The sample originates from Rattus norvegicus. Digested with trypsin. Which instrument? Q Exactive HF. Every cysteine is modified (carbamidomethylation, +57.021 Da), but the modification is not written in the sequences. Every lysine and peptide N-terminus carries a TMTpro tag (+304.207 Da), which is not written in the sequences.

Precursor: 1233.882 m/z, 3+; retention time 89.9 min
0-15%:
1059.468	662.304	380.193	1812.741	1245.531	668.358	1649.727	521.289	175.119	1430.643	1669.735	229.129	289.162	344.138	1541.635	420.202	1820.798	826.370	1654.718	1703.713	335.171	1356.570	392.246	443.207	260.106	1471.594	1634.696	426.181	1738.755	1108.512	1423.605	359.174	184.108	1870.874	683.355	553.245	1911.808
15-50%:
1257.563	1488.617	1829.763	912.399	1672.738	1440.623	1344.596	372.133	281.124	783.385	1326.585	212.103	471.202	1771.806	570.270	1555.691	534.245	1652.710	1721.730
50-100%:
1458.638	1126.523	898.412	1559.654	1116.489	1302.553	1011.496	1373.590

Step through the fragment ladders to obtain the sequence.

Precursor m/z = 1233.882, charge = 3+, neutral mass = 3698.624 Da.

y ladder, starting at 19.018 for water plus a proton, read from the C-terminus:
y1 175.119: +156.101 = R
y2 289.162: +114.043 = N
y3 420.202: +131.040 = M
y4 534.245: +114.043 = N
y5 662.304: +128.059 = Q
y7 912.399: +250.095 = a gap, perhaps S + Y
y8 1059.468: +147.069 = F
y9 1116.489: +57.021 = G
y10 1245.531: +129.042 = E
y11 1302.553: +57.022 = G
y12 1373.590: +71.037 = A
y13 1488.617: +115.027 = D
y14 1559.654: +71.037 = A
y15 1672.738: +113.084 = L/I
y16 1771.806: +99.068 = V
y17 1870.874: +99.068 = V
From: last y ion; to: whole peptide (MH+); difference: 1828.76 = an unread stretch

b series, N-terminal end first, starting from the mass of a proton (1.007):
b1 392.246: +391.239 = S with the terminal +304.21
b2 521.289: +129.043 = E
b3 668.358: +147.069 = F
b4 783.385: +115.027 = D
b5 898.412: +115.027 = D
b6 1011.496: +113.084 = L/I
b7 1126.523: +115.027 = D
b8 1257.563: +131.040 = M
b9 1344.596: +87.033 = S
b10 1458.638: +114.042 = N
b11 1555.691: +97.053 = P
b12 1669.735: +114.044 = N
b13 1829.763: +160.028 = C(+57.02)

What the steps support is SEFDDLDMSNPNCVVLADAGEGF<250.095>QNMNR; they leave the rest open. L = Leu or Ile.

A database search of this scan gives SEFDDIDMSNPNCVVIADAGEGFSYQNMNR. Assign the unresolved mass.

250.095 Da is SY, whose residues add up to 250.095.
Peptide mass: 3698.625 Da (calculated).

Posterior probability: 0.99
Peak annotations: 175.119 is y1 | 184.108 is internal-NP-CO | 212.103 is internal-NP | 260.106 is internal-CV | 289.162 is y2 | 359.174 is internal-CVV | 372.133 is internal-PNC | 392.246 is b1 | 420.202 is y3 | 471.202 is internal-PNCV | 521.289 is b2 | 534.245 is y4 | 570.270 is internal-PNCVV | 662.304 is y5 | 668.358 is b3 | 683.355 is internal-PNCVVI | 783.385 is b4 | 898.412 is b5 | 912.399 is y7 | 1011.496 is b6 | 1059.468 is y8 | 1108.512 is b7-H2O | 1116.489 is y9 | 1126.523 is b7 | 1245.531 is y10 | 1257.563 is b8 | 1302.553 is y11 | 1326.585 is b9-H2O | 1344.596 is b9 | 1356.570 is y12-NH3 | 1373.590 is y12 | 1430.643 is a10 | 1440.623 is b10-H2O | 1458.638 is b10 | 1471.594 is y13-NH3 | 1488.617 is y13 | 1541.635 is y14-H2O | 1555.691 is b11 | 1559.654 is y14 | 1652.710 is b12-NH3 | 1669.735 is b12 | 1672.738 is y15 | 1771.806 is y16 | 1812.741 is b13-NH3 | 1829.763 is b13 | 1870.874 is y17 | 1911.808 is b14-NH3